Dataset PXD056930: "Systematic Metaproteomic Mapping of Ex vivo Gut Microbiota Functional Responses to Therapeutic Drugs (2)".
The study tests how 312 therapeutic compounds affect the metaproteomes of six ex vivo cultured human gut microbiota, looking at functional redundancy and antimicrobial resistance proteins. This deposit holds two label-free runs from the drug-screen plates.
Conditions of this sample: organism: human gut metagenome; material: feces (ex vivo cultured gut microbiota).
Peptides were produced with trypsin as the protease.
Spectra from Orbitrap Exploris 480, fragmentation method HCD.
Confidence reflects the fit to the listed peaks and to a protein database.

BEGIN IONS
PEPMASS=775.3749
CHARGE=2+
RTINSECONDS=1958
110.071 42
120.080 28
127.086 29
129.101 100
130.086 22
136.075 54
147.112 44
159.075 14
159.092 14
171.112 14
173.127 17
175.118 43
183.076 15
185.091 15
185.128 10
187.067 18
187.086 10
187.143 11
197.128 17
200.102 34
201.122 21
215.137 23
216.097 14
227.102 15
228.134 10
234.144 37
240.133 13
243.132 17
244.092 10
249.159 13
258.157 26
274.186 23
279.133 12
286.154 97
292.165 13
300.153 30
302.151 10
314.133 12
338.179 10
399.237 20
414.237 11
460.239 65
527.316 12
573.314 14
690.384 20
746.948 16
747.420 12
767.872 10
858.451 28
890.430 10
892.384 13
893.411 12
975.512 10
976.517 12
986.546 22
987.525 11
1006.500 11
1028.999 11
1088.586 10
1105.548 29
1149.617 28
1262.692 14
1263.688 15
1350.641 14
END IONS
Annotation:
147.112,y(1)
893.411,y(7)
1006.500,y(8)
1350.641,y(11)
200.102,b(2)
129.101,y(1)-H2O
130.086,y(1)-NH3
183.076,b(2)-NH3
Candidate peptides:
1. AQTNELM(+15.99)DELLEK 0.90
Modified residues: oxidation on M7
Chemical formula: C64H108N16O26S
Error: +0.7 ppm
Matched intensity: 18%
Cleavages seen: 4 of 12
Neutral mass: 1548.735 Da
Order taken from the database: A1-Q2, T3-E5, M7-E12